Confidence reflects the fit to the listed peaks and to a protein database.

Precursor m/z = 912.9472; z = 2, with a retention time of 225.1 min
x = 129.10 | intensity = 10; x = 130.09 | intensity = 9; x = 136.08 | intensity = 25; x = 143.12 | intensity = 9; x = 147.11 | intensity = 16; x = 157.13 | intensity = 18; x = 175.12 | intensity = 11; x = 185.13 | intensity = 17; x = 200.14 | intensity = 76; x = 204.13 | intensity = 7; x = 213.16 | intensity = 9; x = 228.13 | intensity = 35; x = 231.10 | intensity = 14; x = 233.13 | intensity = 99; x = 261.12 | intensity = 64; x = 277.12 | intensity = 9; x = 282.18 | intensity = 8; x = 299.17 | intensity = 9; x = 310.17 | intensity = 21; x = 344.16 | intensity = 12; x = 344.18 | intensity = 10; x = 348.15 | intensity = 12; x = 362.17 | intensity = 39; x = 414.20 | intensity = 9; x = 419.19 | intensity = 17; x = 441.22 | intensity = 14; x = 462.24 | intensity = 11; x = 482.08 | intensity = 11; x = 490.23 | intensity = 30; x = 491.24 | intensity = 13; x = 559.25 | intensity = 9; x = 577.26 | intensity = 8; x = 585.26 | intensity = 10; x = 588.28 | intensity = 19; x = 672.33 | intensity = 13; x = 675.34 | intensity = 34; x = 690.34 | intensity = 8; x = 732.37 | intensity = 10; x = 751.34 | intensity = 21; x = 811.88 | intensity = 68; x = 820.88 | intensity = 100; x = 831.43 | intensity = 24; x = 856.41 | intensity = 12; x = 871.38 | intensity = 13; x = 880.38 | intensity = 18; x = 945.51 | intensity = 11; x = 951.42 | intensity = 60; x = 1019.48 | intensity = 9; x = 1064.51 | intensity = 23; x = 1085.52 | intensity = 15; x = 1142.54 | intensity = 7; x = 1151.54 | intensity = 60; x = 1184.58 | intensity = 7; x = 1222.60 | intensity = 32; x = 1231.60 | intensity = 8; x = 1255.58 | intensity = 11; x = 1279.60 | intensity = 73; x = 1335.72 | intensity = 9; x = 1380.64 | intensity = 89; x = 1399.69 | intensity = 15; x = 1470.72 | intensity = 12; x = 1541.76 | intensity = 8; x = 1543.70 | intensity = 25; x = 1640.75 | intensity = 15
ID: LAPYTGASIAEYFMYK, probability 99%
PTMs: none
Formula: C87H125N17O24S
Theoretical neutral mass: 1823.8804 Da
Intensity explained: 67%
Backbone bonds with an ion: 14 of 15
Observed mass: 1823.880 Da
Termini: one end was not made by the enzyme
Fragment ions:
y1-H2O: 129.10
y1-NH3: 130.09
Imm-Y: 136.08
y1: 147.11
a2: 157.13
b2: 185.13
int PY-CO: 233.13
int PY: 261.12
b3: 282.18
y2: 310.17
int PYT-H2O: 344.16
int PYT: 362.17
int PYTG: 419.19
y3: 441.22
int PYTGA: 490.23
int PYTGAS: 577.26
y4: 588.28
y5: 751.34
y14-H2O++: 811.88
y14++: 820.88
y15++: 856.41
y6: 880.38
b10: 945.51
y7: 951.42
y8: 1064.51
y9: 1151.54
y11: 1279.60
y12: 1380.64
y13: 1543.70
y14: 1640.75

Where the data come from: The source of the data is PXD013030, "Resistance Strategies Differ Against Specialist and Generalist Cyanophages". Sample details: organism: Synechococcus; treatment: cyanophage infection. Protein cleavage by trypsin. Spectra were acquired by HCD fragmentation; the instrument was Q Exactive.